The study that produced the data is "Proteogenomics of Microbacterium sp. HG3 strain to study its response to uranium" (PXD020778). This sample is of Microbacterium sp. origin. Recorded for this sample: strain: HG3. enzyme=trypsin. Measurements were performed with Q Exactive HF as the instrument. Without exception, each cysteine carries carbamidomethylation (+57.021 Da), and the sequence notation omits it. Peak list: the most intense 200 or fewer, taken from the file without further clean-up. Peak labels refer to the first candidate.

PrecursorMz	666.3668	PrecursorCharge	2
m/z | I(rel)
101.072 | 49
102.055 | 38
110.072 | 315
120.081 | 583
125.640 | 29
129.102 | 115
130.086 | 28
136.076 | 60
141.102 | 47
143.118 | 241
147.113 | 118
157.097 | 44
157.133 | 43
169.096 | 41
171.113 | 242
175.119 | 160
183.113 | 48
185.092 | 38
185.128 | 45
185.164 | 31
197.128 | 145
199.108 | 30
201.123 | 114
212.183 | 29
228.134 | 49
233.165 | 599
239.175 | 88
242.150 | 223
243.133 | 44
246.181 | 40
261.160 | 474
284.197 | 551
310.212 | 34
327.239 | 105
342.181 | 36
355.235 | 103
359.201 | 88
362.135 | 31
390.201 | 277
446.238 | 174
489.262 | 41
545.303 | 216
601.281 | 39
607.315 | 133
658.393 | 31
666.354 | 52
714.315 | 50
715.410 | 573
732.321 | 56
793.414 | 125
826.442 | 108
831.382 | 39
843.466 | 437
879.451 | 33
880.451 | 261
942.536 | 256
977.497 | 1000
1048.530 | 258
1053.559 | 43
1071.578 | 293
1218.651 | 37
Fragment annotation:
  175.119 y1
  359.201 y3
  446.238 y4
  545.303 y5
  658.393 y6
  715.410 y7
  843.466 y8
  942.536 y9
  1071.578 y10
  261.160 b2
  390.201 b3
  342.181 y3-NH3
  826.442 y8-NH3
  1053.559 b10-NH3
  233.165 a2
  157.097 internal SP-CO
  185.092 internal SP
  228.134 internal VQ
  243.133 internal LE
  101.072 immonium Q
  102.055 immonium E
  120.081 immonium F
Best candidate: FLEVQGIVSPSR
Certainty: 0.99
Mods: none
Monoisotopic mass: 1330.7245 Da
Share of listed intensity explained: 48%
Bonds covered: 9 of 11
Neutral mass: 1330.719 Da
Another precursor seems to contribute: LGIAPSSVTEMVK [z=2] - y1 147.113, b2 171.113, y2 246.181, b3 284.197, b4 355.235, y5 607.315, y7 793.414, y9 977.497, y10 1048.530